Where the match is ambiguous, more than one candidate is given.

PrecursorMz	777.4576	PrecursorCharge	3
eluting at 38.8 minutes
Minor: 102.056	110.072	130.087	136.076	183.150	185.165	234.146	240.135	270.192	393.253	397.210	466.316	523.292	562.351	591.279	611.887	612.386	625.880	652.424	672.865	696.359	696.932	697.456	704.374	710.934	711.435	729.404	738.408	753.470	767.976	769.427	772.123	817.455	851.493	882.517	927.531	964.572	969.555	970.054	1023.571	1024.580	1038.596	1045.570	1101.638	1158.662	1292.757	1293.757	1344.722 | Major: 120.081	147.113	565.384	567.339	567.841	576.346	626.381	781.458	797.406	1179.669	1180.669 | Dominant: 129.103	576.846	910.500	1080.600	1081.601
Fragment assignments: 147.11 = y1 +K; 393.25 = y3 +FV; 696.36 = y6 +STD; 797.41 = y7 +T; 1023.57 = y9 +II; 1080.60 = y10 +G; 1179.67 = y11 +V; 1292.76 = y12 +L; 270.19 = b2 +RL; 466.32 = b4 +PV; 565.38 = b5 +V; 652.42 = b6 +S; 781.46 = b7 +E; 910.50 = b8 +E; 1038.60 = b9 +K; 576.35 = b10++ +L; 625.88 = b11++ +V; 710.93 = b13++ +GI; 969.56 = b18++; 129.10 = y1-H2O; 130.09 = y1-NH3; 567.34 = b10-H2O++; 753.47 = a7; 102.06 = immonium E; 120.08 = immonium F; 567.84 = b10-H2O++ iso1; 576.85 = b10++ iso1; 626.38 = b11++ iso1; 711.44 = b13++ iso1; 970.05 = b18++ iso1; 1024.58 = y9 iso1; 1081.60 = y10 iso1; 1180.67 = y11 iso1; 1293.76 = y12 iso1
Proposed peptides:
- RLPVVSEEKLVGIITSTDFVK, 99%
Chemical formula: C106H180N26O32
Calculated mass: 2329.3257 Da
Precursor error: +10.8 ppm
Bond coverage: 15 of 20
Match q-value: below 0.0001
From protein: CBS domain (MMP1252, Q6LXU5)
Location: 179-199
Taxon: Methanococcus maripaludis
Neutral mass: 2329.351 Da
Residues the ladder does not order: R1-L2, P3-V4, S16-D18, F19-V20

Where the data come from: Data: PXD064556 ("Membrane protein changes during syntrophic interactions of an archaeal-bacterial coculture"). The study covers Nitratidesulfovibrio vulgaris str. Hildenborough and Methanococcus maripaludis S2. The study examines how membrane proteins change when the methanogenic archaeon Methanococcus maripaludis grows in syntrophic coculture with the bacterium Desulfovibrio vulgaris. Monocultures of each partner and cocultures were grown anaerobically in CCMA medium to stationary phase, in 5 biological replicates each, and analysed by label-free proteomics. Conditions of this sample: material: whole cells; medium: CCMA medium, anaerobic, 37 °C; time: stationary phase. Peptides were produced with trypsin as the protease. The peptide ions were fragmented by HCD; the mass spectrometer was Orbitrap Exploris 480.